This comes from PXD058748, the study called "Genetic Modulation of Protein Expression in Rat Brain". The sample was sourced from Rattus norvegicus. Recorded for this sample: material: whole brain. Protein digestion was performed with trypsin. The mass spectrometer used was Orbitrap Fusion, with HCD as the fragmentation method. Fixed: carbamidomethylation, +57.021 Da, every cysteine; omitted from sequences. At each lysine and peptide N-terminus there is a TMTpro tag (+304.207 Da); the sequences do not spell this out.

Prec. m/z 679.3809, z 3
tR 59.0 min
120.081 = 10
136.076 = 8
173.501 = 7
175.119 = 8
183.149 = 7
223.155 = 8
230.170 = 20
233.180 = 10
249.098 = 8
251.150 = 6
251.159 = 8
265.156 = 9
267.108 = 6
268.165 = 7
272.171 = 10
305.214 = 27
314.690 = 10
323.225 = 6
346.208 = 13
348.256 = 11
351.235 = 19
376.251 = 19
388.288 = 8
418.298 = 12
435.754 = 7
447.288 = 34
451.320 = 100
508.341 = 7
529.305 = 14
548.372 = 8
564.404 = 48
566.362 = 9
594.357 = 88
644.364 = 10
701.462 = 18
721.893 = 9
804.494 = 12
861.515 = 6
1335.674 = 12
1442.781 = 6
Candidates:
* AAFPLGESEEHIK 0.99
Molecular formula: C80[13C]14H148N18[15N]4O27
Calculated monoisotopic mass: 2035.1235 Da
Mass error: -1.3 ppm
Explained intensity: 72%
Cleavages seen: 8 of 12
Taxon: Rattus norvegicus
Measured neutral mass: 2035.121 Da
Labelled peaks:
451.320: y1
564.404: y2
701.462: y3
351.235: y3^2
1442.781: y10
721.893: y10^2
376.251: b1
447.288: b2
594.357: b3
804.494: b5
861.515: b6
1335.674: b10
348.256: a1
566.362: a3
223.155: HI-CO internal
249.098: EH-H2O internal
251.150: HI internal
267.108: EH internal
268.165: PLG internal
120.081: imm(F)
305.214: whole tag